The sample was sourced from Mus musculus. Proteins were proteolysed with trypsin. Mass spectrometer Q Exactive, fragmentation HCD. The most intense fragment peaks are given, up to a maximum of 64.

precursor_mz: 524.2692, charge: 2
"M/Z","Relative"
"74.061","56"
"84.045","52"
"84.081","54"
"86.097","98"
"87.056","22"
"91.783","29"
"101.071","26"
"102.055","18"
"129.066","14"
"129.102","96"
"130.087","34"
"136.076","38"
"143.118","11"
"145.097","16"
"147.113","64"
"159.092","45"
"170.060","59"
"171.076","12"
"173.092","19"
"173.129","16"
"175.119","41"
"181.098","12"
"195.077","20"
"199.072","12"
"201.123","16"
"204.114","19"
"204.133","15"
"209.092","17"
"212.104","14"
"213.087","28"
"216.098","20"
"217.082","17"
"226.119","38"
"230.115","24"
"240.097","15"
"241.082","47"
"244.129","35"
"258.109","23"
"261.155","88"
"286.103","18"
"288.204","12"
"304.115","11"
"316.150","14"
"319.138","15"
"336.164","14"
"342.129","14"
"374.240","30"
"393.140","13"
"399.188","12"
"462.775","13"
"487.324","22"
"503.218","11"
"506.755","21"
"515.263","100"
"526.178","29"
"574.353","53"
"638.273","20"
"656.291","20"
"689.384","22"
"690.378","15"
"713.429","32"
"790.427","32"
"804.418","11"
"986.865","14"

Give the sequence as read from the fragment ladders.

At charge 2+, a precursor m/z of 524.2692 gives a neutral mass of 1046.524 Da.

Reading the y ions from the C-terminus, with water plus a proton (19.018) as the start:
y1 147.113: +128.095 = K
y2 261.155: +114.042 = N
y3 374.240: +113.085 = L/I
y4 487.324: +113.084 = L/I
y5 574.353: +87.029 = S
y6 689.384: +115.031 = D
y7 790.427: +101.043 = T
Last y ion to MH+: 257.10 = perhaps A + W, or E + Q (order unknown)

Putting the steps together: (257.10 Da)TDSLLNK. This is not a full sequence. Any L could be I.

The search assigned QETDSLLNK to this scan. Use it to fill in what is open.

- QE: calculated 257.101, observed 257.10
Total: 1046.524 Da calculated, 1046.524 Da from the precursor.

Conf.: very strong, 99%
Fragment ions: 147.113 is y1 +K | 261.155 is y2 +N | 374.240 is y3 +L | 487.324 is y4 +L | 574.353 is y5 +S | 689.384 is y6 +D | 790.427 is y7 +T | 258.109 is b2 +QE | 129.102 is y1-18 | 130.087 is y1-17 | 244.129 is y2-17 | 240.097 is b2-18 | 241.082 is b2-17 | 342.129 is b3-17 | 656.291 is b6-18 | 101.071 is a1 | 230.115 is a2 | 515.263 is prec-18(2+) | 173.129 is internal SL-28 | 199.072 is internal TD-18 | 201.123 is internal SL | 217.082 is internal TD | 286.103 is internal TDS-18 | 304.115 is internal TDS | 316.150 is internal DSL | 74.061 is Imm-T | 84.045 is Imm-E-18 | 84.081 is Imm-K-17 | 86.097 is Imm-L/I | 87.056 is Imm-N | 102.055 is Imm-E